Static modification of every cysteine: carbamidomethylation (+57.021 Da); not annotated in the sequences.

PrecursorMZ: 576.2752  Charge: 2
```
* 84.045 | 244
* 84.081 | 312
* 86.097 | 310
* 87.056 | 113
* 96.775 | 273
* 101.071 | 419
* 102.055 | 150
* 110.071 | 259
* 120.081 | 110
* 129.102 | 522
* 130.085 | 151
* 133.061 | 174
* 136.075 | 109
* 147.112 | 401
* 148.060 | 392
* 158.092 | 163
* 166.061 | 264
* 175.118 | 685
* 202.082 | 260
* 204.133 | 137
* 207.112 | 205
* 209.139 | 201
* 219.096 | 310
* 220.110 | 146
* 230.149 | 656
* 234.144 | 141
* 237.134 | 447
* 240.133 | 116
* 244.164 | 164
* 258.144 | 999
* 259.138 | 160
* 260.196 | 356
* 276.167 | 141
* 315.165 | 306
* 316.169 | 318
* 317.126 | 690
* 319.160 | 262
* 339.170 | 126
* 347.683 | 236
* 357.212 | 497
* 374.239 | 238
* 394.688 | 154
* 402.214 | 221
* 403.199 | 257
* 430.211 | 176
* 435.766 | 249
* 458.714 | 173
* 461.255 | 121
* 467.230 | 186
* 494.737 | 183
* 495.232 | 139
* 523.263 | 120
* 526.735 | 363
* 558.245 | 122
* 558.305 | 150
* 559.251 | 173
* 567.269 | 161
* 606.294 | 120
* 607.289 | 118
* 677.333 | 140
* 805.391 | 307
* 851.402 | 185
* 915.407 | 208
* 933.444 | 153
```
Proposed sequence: TPHGVNAQQAE [98%]
Elemental formula: C47H74N16O18
Mass error: -0.7 ppm
Explained intensity: 22%
Bonds covered: 5 of 10
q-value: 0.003
Precursor neutral mass: 1150.536 Da
Cleavage: one end was not made by the enzyme
Peak identities: Imm-Q (101.071); y1 (148.060); y2 (219.096); b8 (805.391); Imm-H (110.071); b8++ (403.199); Imm-E-H2O (84.045); b9++ (467.230); b9-NH3++ (458.714); p-H2O++ (567.269); b8-NH3++ (394.688); b9 (933.444); Imm-E (102.055); b7 (677.333); b7++ (339.170); b6 (606.294); Imm-N (87.056)

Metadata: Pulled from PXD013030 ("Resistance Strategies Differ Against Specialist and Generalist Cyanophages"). Experimental condition: organism: Synechococcus; treatment: cyanophage infection. Proteolysis was carried out with trypsin. Data were collected with HCD fragmentation on Q Exactive.